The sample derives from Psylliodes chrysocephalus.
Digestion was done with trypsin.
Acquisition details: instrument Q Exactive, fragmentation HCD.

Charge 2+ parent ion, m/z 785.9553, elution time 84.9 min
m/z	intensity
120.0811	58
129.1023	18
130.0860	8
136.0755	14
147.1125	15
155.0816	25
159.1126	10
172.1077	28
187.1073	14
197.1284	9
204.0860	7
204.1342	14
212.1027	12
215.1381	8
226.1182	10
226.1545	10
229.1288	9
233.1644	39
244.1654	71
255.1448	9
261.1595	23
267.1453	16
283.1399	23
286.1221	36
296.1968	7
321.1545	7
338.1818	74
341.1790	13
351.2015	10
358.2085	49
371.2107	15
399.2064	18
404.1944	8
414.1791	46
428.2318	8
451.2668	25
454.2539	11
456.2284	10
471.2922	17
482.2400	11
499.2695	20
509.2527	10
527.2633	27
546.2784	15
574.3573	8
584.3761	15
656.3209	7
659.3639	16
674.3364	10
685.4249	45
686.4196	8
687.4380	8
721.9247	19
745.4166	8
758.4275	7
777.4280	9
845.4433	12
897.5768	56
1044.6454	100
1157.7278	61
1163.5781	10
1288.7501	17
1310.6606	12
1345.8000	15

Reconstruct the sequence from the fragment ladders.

With m/z 785.9553 and charge 2+, the precursor has a neutral mass of 1569.896 Da.

y ladder from the C-terminus, baseline water + proton = 19.018:
y1 147.1125: +128.0947 = K
y2 244.1654: +97.0529 = P
y3 358.2085: +114.0431 = N
y4 471.2922: +113.0837 = L/I
y5 584.3761: +113.0839 = L/I
y6 685.4249: +101.0488 = T
y8 897.5768: +212.1519 = maybe L/I + V; order not shown
y9 1044.6454: +147.0686 = F
y10 1157.7278: +113.0824 = L/I
y12 1345.8000: +188.0722 = maybe G + M, or S + T; order not shown
What remains between the final y ion and the whole peptide (MH+)? 225.10 = maybe P + Q; order not shown

Reading the b ions from the N-terminus, with a proton (1.007) as the start:
b? 226.1182: +225.1109 = maybe P + Q; order not shown
b? 283.1399: +57.0217 = G
b? 414.1791: +131.0392 = M
b? 527.2633: +113.0842 = L/I
b? 674.3364: +147.0731 = F

Result: <225.1109>GMLF<212.1519>TLLNPK, incomplete where a mass is shown. L = Leu or Ile.

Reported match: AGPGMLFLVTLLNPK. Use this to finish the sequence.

225.1109: AGP, 225.111 by calculation
212.1519: LV, 212.152 by calculation
The whole peptide comes to 1569.895 Da, against 1569.896 measured.

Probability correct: 0.99
Annotated peaks: 120.0811 immonium F; 129.1023 y1-H2O+; 130.0860 y1-NH3+; 147.1125 y1+; 155.0816 internal-GP; 197.1284 internal-TL-H2O; 212.1027 internal-NP; 215.1381 internal-TL; 226.1182 b3+; 226.1545 y2-H2O+; 233.1644 internal-LF-CO; 244.1654 y2+; 255.1448 a4+; 261.1595 internal-LF; 283.1399 b4+; 286.1221 internal-PGM; 341.1790 y3-NH3+; 358.2085 y3+; 399.2064 internal-PGML; 414.1791 b5+; 471.2922 y4+; 499.2695 a6+; 509.2527 b6-H2O+; 527.2633 b6+; 584.3761 y5+; 656.3209 b7-H2O+; 674.3364 b7+; 685.4249 y6+; 721.9247 y13++; 897.5768 y8+; 1044.6454 y9+; 1157.7278 y10+; 1345.8000 y12+